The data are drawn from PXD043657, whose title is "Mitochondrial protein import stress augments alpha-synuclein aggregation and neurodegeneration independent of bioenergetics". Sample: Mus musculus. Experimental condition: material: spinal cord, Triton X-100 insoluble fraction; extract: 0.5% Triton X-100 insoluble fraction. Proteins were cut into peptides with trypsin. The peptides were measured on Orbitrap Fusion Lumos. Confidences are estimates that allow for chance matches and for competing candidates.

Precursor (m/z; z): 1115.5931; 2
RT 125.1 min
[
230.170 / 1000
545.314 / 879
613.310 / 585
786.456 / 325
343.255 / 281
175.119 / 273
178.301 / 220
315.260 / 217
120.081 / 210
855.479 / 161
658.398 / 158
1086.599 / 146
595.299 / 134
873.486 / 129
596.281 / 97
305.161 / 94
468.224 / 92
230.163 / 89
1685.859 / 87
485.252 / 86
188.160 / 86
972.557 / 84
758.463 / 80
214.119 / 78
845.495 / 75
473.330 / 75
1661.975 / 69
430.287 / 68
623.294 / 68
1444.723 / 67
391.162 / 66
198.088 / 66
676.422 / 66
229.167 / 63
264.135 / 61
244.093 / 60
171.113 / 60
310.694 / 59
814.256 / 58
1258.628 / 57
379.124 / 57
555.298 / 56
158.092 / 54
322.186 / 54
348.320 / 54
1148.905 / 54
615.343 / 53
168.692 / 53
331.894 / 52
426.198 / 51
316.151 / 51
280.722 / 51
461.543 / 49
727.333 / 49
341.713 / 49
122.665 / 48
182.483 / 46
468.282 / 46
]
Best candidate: [+229.1629]-LSDLQSVNVGLFDQYFR
Reliability: secure
Not ruled out: none in contention
Chemical formula: C99[13C]4H157N24[15N]O30
Precursor error: +3.8 ppm
Source protein: Nischarin (Nisch, Q80TM9)
Protein's organism: Mus musculus
Precursor neutral mass: 2229.172 Da
Order not fixed by the main ion series: V9-D13
Assigned peaks: 175.12 y1+ | 322.19 y2+ | 485.25 y3+ | 613.31 y4+ | 1258.63 y10+ | 1444.72 y12+ | 1685.86 y14+ | 343.26 b1+ | 430.29 b2+ | 545.31 b3+ | 658.40 b4+ | 786.46 b5+ | 873.49 b6+ | 972.56 b7+ | 1086.60 b8+ | 158.09 y1-NH3+ | 305.16 y2-NH3+ | 468.22 y3-NH3+ | 595.30 y4-H2O+ | 596.28 y4-NH3+ | 855.48 b6-H2O+ | 315.26 a1+ | 758.46 a5+ | 845.50 a6+ | 171.11 internal-GL | 214.12 internal-VN | 244.09 internal-DQ | 316.15 internal-SDL | 391.16 internal-FDQ | 120.08 imm F | 230.17 intact tag